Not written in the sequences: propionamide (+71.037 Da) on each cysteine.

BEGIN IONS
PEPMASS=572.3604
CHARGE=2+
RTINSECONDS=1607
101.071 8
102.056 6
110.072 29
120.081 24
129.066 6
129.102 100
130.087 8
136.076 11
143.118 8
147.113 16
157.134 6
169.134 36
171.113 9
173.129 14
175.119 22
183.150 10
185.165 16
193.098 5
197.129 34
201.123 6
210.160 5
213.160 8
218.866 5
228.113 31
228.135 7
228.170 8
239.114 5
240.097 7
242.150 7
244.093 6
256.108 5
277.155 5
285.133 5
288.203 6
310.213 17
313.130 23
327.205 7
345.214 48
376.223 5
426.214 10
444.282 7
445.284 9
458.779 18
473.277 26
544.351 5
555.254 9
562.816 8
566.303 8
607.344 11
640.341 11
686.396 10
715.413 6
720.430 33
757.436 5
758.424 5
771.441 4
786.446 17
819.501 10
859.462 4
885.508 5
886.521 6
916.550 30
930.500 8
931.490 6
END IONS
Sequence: KVPVIYVPTK (confidence 99%)
Calculated monoisotopic mass: 1142.7063 Da
Precursor mass error: -0.1 ppm
Fragment assignments: y1-H2O at 129.10, y1-NH3 at 130.09, immonium Y at 136.08, y1 at 147.11, b2-H2O at 210.16, b2 at 228.17, internal-PVI at 310.21, y3-H2O at 327.21, y3 at 345.21, internal-VIY at 376.22, y4 at 444.28, y8++ at 458.78, internal-PVIY at 473.28, y5 at 607.34, y6 at 720.43, y7 at 819.50, y8 at 916.55

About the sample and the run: Proteolytic enzyme: trypsin. Recorded on Q Exactive.